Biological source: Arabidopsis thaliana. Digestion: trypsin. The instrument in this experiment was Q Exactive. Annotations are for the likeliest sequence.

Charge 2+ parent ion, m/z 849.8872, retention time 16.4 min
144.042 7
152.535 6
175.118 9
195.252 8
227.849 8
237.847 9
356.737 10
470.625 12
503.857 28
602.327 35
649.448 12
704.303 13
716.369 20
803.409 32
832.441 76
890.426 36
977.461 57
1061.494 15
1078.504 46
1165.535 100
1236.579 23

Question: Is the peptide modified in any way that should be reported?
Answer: No reportable modification.

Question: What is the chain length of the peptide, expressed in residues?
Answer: Residue count: 16.

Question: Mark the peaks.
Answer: 175.118: y1; 602.327: y5; 704.303: b7-H2O; 716.369: y6; 803.409: y7; 890.426: y8; 977.461: y9; 1061.494: y10-NH3; 1078.504: y10; 1165.535: y11; 1236.579: y12

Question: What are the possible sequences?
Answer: FNSNASTSSSNPTTQR
ID confidence: very high, 99%
Next best: none in contention

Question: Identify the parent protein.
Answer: Dual specificity protein kinase YAK1 homolog (YAK1, Q8RWH3), residues 817 to 832; the same sequence is also encoded elsewhere (other genes: 3).